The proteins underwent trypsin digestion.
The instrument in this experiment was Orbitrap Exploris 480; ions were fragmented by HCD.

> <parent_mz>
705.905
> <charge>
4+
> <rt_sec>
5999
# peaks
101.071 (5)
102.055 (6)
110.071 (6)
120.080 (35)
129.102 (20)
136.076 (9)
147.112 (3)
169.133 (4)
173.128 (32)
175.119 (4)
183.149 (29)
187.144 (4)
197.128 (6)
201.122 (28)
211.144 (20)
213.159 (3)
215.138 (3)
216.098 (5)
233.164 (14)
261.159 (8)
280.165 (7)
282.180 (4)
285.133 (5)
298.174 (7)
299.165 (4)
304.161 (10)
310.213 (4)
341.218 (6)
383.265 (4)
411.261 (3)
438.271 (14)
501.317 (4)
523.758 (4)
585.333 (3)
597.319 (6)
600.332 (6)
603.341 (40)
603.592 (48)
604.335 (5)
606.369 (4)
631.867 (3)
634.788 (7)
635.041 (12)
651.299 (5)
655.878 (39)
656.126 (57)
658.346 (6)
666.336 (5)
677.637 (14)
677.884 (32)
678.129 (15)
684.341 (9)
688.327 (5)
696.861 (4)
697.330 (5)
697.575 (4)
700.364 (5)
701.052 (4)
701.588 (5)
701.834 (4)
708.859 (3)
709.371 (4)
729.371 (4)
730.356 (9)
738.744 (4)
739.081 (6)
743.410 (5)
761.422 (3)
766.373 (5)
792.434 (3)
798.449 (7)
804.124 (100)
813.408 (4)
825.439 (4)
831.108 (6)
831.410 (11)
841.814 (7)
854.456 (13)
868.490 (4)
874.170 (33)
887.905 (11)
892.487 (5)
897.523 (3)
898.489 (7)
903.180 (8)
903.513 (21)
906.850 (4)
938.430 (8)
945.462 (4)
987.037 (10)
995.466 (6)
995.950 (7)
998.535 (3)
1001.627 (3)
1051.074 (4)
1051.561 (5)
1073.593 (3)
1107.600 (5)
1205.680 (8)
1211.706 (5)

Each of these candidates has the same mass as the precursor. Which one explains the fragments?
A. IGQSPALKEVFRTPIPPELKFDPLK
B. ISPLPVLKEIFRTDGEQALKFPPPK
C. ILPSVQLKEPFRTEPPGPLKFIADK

B (ISPLPVLKEIFRTDGEQALKFPPPK).

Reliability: very strong, 99%
Assigned peaks:
147.112 y1
341.218 y3
438.271 y4
585.333 y5
792.434 y14^2
987.037 y17^2
658.346 y17^3
1051.074 y18^2
701.052 y18^3
1107.600 y19^2
738.744 y19^3
1205.680 y21^2
804.124 y21^3
841.814 y22^3
874.170 y23^3
655.878 y23^4
903.180 y24^3
677.637 y24^4
201.122 b2
298.174 b3
411.261 b4
898.489 b16^2
129.102 y1-H2O
280.165 b3-H2O
173.128 a2
383.265 a4
310.213 internal LPV
101.071 imm(Q)
102.055 imm(E)
120.080 imm(F)
656.126 y23^4 13C
677.884 y24^4 13C
678.129 y24^4 13C2
739.081 y19^3 13C
903.513 y24^3 13C